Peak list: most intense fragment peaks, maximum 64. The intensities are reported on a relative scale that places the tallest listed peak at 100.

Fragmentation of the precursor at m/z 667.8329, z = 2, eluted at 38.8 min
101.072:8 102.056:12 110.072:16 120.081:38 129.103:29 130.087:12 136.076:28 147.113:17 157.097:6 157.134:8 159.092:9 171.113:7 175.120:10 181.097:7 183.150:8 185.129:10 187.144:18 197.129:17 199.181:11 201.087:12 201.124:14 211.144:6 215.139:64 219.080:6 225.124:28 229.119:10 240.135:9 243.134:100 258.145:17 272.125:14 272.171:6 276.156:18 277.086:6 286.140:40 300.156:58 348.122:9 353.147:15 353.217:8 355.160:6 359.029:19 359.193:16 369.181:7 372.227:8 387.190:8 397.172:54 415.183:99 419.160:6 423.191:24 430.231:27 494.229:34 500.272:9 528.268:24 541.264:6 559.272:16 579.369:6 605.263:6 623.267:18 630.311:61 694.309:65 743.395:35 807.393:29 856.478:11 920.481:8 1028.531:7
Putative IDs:
* [Formyl]-TIGDLIAEAM[Oxidation]EK | good, 90%
Molecular formula: C56H95N13O22S
Precursor error: +5.8 ppm
Share of listed intensity explained: 79%
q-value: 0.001
Species: Nitrospira moscoviensis
Precursor neutral mass: 1333.651 Da
What each peak is:
mz,ion
102.056,a1
129.103,y1-H2O
130.087,y1-NH3
147.113,y1
157.134,internal IA-CO
171.113,internal IG
185.129,internal IA
201.087,internal AE
201.124,internal DL-CO
215.139,a2
219.080,internal AM[Oxidation]
225.124,b2-H2O
229.119,internal DL
243.134,b2
258.145,y2-H2O
272.125,internal AEA
276.156,y2
277.086,internal M[Oxidation]E
286.140,internal IGD
300.156,b3
348.122,internal EAM[Oxidation]
359.193,y3-CH4SO
387.190,a4
397.172,b4-H2O
415.183,b4
419.160,internal AEAM[Oxidation]
423.191,y3
430.231,y4-CH4SO
494.229,y4
500.272,a5
528.268,b5
559.272,y5-CH4SO
605.263,y5-H2O
623.267,y5
630.311,y6-CH4SO
694.309,y6
743.395,y7-CH4SO
807.393,y7
856.478,y8-CH4SO
920.481,y8
1028.531,y10-CH4SO

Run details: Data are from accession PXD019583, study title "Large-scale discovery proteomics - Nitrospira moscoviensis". The sample under study is from Nitrospira moscoviensis. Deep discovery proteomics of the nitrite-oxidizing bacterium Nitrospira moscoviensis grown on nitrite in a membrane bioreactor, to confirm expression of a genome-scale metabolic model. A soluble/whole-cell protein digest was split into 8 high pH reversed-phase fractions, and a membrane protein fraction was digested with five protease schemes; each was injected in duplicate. Sample conditions: strain: M-1; genome: NZ_CP011801.1; material: cells; medium: NOB mineral salts medium with nitrite; setting: membrane bioreactor, steady state; extract: membrane protein fraction (DDM solubilised). The digest was prepared with trypsin. The peptides were measured on Q Exactive.